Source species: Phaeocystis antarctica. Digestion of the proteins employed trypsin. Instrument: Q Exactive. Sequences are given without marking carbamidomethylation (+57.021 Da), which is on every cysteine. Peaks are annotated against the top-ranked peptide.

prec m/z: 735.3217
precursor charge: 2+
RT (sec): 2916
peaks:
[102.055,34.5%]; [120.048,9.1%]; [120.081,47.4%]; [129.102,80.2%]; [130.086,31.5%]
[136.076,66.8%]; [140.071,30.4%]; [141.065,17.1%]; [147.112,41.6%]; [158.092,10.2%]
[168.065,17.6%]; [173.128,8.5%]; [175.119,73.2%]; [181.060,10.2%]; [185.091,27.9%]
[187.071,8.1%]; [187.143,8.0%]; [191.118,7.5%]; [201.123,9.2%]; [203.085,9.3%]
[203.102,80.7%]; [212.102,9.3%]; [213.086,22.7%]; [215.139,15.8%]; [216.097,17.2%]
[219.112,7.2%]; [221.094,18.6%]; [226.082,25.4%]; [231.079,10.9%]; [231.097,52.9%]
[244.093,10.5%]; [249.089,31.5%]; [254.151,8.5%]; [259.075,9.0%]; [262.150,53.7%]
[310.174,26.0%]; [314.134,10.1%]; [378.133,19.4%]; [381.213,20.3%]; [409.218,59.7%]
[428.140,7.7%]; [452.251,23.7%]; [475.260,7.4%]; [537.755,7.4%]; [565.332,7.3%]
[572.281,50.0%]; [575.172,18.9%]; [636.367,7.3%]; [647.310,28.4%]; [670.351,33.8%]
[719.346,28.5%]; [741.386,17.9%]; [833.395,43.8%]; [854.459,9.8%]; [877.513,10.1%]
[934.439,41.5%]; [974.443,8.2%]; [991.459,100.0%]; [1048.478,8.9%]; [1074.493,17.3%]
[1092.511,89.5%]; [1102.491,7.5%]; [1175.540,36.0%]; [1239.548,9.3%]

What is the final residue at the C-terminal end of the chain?
Arginine, i.e. R.

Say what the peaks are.
y1 +R at 175.119 | y2 +S at 262.150 | y3 +F at 409.218 | y4 +Y at 572.281 | y5 +F at 719.346 | y6 +N at 833.395 | y7 +T at 934.439 | y8 +G at 991.459 | y9 +T at 1092.511 | y10 +M[Oxidation] at 1239.548 | b2 +TE at 231.097 | b3 +M[Oxidation] at 378.133 | y1-NH3 at 158.092 | y8-NH3 at 974.443 | y9-H2O at 1074.493 | y9-H2O++ at 537.755 | y10-CH4SO at 1175.540 | b2-H2O at 213.086 | b3-CH4SO at 314.134 | a2 at 203.102 | internal TN at 216.097 | internal M[Oxidation]T-CO at 221.094 | internal M[Oxidation]T-H2O at 231.079 | internal M[Oxidation]T at 249.089 | E immonium at 102.055 | F immonium at 120.081 | Y immonium at 136.076

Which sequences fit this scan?
TEM[Oxidation]TGTNFYFSR
Chance of being right: 0.99
Probable co-eluting peptide: ENSDM[Oxidation]LQAIAAYK (2+, m/z 735.35): y1 at 147.112 | b2 at 244.093 | y2 at 310.174 | y3 at 381.213 | y4 at 452.251 | y5 at 565.332 | y6 at 636.367 | y8 at 877.513